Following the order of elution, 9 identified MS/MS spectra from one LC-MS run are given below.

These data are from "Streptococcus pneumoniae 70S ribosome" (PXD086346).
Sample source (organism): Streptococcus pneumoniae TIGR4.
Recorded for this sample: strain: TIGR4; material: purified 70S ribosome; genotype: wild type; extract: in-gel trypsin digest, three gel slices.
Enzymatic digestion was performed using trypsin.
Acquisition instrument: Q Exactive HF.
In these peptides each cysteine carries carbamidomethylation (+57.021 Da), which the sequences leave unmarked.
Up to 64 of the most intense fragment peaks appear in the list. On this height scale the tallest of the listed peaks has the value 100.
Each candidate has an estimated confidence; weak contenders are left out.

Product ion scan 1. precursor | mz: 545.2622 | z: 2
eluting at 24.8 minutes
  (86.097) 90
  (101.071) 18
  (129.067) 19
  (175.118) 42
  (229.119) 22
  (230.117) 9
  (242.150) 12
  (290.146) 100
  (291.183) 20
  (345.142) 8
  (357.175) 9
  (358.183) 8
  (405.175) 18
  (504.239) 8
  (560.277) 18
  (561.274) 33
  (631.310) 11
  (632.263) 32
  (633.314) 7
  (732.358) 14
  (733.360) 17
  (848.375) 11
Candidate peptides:
  GALDTAGVN(+0.98)DR | very strong, 99%
Chemical formula: C43H72N14O19; Calculated monoisotopic mass: 1088.5098 Da; Protein: Small ribosomal subunit protein uS12 (rpsL, P0A4A7)
Fragment ions: 175.118 [y1]; 290.146 [y2]; 405.175 [y3]; 504.239 [y4]; 733.360 [y7]; 848.375 [y8]; 129.067 [b2]; 242.150 [b3]; 357.175 [b4]; 101.071 [a2]; 229.119 [internal-LD]; 345.142 [internal-DTAG]; 86.097 [L/I immonium]

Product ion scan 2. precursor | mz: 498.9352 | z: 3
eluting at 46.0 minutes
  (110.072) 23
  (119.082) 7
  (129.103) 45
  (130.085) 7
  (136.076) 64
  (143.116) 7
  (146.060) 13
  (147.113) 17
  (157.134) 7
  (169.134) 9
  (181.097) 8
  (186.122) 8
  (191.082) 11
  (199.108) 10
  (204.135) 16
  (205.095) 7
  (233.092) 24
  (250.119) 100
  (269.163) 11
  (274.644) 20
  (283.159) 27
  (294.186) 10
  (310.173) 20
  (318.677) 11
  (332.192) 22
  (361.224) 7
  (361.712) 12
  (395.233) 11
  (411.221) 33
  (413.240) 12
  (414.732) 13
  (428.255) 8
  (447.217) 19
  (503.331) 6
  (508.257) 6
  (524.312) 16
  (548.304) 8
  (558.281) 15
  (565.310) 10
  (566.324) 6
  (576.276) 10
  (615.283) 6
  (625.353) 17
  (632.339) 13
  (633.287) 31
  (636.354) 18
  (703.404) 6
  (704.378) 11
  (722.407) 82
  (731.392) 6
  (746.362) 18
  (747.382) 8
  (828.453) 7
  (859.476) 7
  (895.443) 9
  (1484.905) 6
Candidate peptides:
  KGEIHALLGEN(+0.98)GAGK | very strong, 99%
Chemical formula: C64H107N19O22; Calculated monoisotopic mass: 1493.7838 Da; Protein: Sugar ABC transporter, ATP-binding protein (SP_0846, A0A0H2UPF8)
Fragment ions: 147.113 [y1]; 204.135 [y2]; 332.192 [y4]; 447.217 [y5]; 633.287 [y7]; 746.362 [y8]; 186.122 [b2]; 428.255 [b4]; 565.310 [b5]; 283.159 [b5^2]; 636.354 [b6]; 318.677 [b6^2]; 129.103 [y1-H2O]; 130.085 [y1-NH3]; 615.283 [y7-H2O]; 411.221 [b4-NH3]; 274.644 [b5-NH3^2]; 413.240 [internal-LLGE]; 110.072 [H immonium]

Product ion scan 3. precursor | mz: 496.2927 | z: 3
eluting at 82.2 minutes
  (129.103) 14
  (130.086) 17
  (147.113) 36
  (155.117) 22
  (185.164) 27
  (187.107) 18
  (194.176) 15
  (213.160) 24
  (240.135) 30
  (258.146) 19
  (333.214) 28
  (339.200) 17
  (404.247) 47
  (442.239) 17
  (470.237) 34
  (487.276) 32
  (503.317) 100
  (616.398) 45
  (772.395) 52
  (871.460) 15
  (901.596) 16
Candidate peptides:
  (+26.02)-KFANIGDVIVASVK | strong, 90%
Calculated monoisotopic mass: 1485.8555 Da; Protein: Large ribosomal subunit protein uL14 (rplN, P0A473)
Fragment ions: 147.113 [y1]; 333.214 [y3]; 404.247 [y4]; 503.317 [y5]; 616.398 [y6]; 155.117 [b1]; 772.395 [b7]; 871.460 [b8]; 129.103 [y1-H2O]; 130.086 [y1-NH3]; 470.237 [b4-NH3]; 185.164 [internal-VI-CO]; 187.107 [internal-SV]; 213.160 [internal-VI]; 240.135 [internal-VAS-H2O]; 258.146 [internal-VAS]

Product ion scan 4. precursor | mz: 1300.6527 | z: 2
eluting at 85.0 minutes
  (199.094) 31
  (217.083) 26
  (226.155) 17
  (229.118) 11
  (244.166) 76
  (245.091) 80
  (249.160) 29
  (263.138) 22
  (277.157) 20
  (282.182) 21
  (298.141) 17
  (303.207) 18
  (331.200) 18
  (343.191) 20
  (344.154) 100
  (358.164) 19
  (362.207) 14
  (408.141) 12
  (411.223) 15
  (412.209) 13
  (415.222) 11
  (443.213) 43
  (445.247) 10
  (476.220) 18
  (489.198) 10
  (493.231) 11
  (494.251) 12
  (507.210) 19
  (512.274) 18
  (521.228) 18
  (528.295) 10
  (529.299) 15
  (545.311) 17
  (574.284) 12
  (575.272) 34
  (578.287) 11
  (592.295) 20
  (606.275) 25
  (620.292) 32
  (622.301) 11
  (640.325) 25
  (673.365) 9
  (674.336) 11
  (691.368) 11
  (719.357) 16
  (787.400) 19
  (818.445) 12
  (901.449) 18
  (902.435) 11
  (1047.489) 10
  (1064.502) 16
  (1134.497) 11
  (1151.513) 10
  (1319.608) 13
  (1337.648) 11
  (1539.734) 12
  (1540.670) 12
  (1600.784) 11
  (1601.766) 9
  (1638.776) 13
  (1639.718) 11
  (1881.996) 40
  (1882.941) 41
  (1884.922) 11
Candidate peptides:
  YLN(+0.98)EVVPALTEQFNYSSVMAVPK | strong, 85%
Chemical formula: C119H182N26O37S; Calculated monoisotopic mass: 2599.2880 Da; Protein: Large ribosomal subunit protein uL5 (rplE, Q97SV1)
Fragment ions: 244.166 [y2]; 545.311 [y5]; 818.445 [y8]; 1600.784 [y14]; 277.157 [b2]; 521.228 [b4]; 620.292 [b5]; 719.357 [b6]; 226.155 [y2-H2O]; 528.295 [y5-NH3]; 1601.766 [b14-H2O]; 249.160 [a2]; 493.231 [a4]; 592.295 [a5]; 691.368 [a6]

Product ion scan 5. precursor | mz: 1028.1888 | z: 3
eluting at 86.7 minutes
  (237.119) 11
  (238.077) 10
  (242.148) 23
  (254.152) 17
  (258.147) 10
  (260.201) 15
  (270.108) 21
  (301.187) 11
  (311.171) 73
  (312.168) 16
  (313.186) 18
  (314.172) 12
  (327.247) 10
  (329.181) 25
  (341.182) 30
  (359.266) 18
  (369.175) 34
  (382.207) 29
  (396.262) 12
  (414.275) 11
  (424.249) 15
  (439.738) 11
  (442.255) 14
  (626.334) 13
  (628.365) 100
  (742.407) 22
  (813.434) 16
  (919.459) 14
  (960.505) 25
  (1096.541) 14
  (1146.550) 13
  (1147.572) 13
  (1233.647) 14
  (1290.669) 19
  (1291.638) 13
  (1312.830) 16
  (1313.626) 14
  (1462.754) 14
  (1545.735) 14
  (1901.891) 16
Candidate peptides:
  AGISIAQLEALNPGHM(+15.99)ATGSWFANPGDVIK isolated at M+1 | strong, 85%
Chemical formula: C137H213N37O42S; Calculated monoisotopic mass: 3080.5390 Da; Protein: LysM domain-containing protein (SP_1604, A0A0H2UR49)
Fragment ions: 260.201 [y2]; 359.266 [y3]; 628.365 [y6]; 742.407 [y7]; 813.434 [y8]; 960.505 [y9]; 1233.647 [y11]; 1290.669 [y12]; 1462.754 [y14]; 242.148 [b3]; 329.181 [b4]; 311.171 [b4-H2O]; 424.249 [b5-H2O]; 301.187 [a4]; 270.108 [internal-PGD]; 313.186 [internal-IAQ]; 314.172 [internal-LEA]; 369.175 [internal-PGDV]; 382.207 [internal-LNPG]

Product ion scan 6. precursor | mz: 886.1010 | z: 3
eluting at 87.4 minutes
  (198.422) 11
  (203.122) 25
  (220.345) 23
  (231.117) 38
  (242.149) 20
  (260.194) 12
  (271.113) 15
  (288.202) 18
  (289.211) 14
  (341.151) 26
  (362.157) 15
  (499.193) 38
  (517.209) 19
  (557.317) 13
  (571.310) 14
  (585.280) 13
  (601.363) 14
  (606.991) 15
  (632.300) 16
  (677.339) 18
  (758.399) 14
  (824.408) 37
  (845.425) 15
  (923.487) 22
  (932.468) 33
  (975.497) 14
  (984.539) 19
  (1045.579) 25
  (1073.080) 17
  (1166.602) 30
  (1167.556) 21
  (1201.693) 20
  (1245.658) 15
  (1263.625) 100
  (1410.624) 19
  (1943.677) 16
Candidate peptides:
  VMMLAAAIDNNTFPGGEVFNSSELK isolated at M+1 | strong, 90%
Chemical formula: C116H183N29O38S2; Calculated monoisotopic mass: 2654.2720 Da; Protein: Penicillin-binding protein 2x (pbpX, P14677)
Fragment ions: 260.194 [y2]; 677.339 [y6]; 824.408 [y7]; 923.487 [y8]; 1263.625 [y12]; 231.117 [b2]; 362.157 [b3]; 203.122 [a2]

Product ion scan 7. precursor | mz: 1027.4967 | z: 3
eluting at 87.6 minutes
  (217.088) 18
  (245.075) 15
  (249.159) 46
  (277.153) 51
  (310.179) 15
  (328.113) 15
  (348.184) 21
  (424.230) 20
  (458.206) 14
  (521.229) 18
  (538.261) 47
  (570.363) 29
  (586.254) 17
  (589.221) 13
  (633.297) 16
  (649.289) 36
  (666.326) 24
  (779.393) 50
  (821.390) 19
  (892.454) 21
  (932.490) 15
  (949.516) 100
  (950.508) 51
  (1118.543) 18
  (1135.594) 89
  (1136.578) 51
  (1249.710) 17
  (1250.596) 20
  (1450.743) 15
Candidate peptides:
  YLASESSTASTSTVDETTLWGLLQNNYK isolated at M+1 | strong, 90%
Chemical formula: C134H207N33O50; Calculated monoisotopic mass: 3078.4670 Da; Protein: Amino acid ABC transporter, amino acid-binding protein/permease protein (SP_1241, A0A0H2UQ91)
Fragment ions: 310.179 [y2]; 538.261 [y4]; 666.326 [y5]; 779.393 [y6]; 949.516 [y8]; 1135.594 [y9]; 1450.743 [y12]; 277.153 [b2]; 521.229 [y4-NH3]; 649.289 [y5-NH3]; 932.490 [y8-NH3]; 1118.543 [y9-NH3]; 633.297 [b6-H2O]; 249.159 [a2]; 245.075 [internal-DE]

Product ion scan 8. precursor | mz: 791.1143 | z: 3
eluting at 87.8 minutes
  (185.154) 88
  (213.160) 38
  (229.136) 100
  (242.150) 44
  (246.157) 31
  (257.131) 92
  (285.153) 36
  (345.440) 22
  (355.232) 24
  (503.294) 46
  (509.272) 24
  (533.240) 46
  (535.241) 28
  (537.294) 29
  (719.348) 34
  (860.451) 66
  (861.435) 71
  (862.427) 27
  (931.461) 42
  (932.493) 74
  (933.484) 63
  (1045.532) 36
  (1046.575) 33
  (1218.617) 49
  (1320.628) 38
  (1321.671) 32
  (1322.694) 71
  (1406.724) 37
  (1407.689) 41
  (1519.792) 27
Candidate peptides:
  VLNGLGIAILSTSEGLLTDKEAR isolated at M+1 | strong, 90%
Chemical formula: C103H180N28O35; Calculated monoisotopic mass: 2369.3166 Da; Protein: Small ribosomal subunit protein uS8 (rpsH, P66632)
Fragment ions: 246.157 [y2]; 503.294 [y4]; 1218.617 [y11]; 1406.724 [y13]; 1519.792 [y14]; 213.160 [b2]

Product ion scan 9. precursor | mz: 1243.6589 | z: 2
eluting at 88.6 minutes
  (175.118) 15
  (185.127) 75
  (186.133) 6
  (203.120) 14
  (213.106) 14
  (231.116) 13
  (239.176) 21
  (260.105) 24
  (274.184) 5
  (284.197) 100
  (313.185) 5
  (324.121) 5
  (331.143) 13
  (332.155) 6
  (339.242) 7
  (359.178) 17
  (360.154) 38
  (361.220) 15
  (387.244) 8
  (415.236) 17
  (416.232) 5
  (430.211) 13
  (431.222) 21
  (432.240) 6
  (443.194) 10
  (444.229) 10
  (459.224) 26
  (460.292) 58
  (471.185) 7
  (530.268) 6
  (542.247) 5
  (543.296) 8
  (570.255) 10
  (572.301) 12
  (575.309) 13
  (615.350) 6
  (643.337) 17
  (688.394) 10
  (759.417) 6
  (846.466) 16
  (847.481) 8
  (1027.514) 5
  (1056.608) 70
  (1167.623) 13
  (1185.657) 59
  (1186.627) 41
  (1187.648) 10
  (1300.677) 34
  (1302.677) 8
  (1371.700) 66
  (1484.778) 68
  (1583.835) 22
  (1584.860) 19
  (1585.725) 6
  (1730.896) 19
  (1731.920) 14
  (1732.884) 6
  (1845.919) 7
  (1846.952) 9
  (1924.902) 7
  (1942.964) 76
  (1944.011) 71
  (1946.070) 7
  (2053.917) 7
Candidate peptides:
  ALVMQPDFVIADEPISALDVSVR isolated at M+1 | very strong, 99%
Chemical formula: C111H181N27O35S; Calculated monoisotopic mass: 2484.2934 Da; Protein: Oligopeptide transport ATP-binding protein AmiF (amiF, P18766)
Fragment ions: 175.118 [y1]; 274.184 [y2]; 361.220 [y3]; 460.292 [y4]; 575.309 [y5]; 688.394 [y6]; 846.466 [y8]; 1056.608 [y10]; 1371.700 [y13]; 1484.778 [y14]; 1583.835 [y15]; 185.127 [b2]; 284.197 [b3]; 415.236 [b4]; 543.296 [b5]; 1185.657 [b11]; 1300.677 [b12]; 1027.514 [y19-NH3^2]; 1167.623 [b11-H2O]; 203.120 [internal-VM-CO]; 231.116 [internal-VM]; 260.105 [internal-MQ]; 360.154 [internal-PDF]; 459.224 [internal-PDFV]; 572.301 [internal-PDFVI]; 186.133 [b2 13C]